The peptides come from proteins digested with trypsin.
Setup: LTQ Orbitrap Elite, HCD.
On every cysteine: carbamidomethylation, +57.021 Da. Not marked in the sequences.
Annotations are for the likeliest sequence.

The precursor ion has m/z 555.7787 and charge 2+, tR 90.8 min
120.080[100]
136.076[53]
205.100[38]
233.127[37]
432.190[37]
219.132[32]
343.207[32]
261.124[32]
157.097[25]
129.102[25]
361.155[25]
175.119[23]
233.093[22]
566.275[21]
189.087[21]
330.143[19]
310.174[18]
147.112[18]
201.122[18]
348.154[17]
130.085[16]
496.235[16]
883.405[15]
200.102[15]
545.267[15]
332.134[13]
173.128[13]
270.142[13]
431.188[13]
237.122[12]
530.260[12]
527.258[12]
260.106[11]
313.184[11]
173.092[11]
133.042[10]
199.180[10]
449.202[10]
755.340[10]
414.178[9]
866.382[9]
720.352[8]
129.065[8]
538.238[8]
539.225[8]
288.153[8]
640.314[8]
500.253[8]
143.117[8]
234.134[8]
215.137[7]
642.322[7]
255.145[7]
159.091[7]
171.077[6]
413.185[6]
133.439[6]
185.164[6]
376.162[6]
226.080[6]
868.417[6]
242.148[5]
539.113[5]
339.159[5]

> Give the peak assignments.
ion	m/z
immonium Y	136.08
y2-H2O	201.12
a2	205.10
y2	219.13
b2	233.09
y3-H2O	288.15
int. QAL	313.18
int. PYS-H2O	330.14
int. PYS	348.15
b3	361.16
b4-H2O	414.18
b4	432.19
int. PYST	449.20
b5-H2O	527.26
b5	545.27
y5	566.28
b6	642.32

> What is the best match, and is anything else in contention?
* TMQALPYSTV (confidence 0.99)

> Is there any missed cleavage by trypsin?
No site was missed.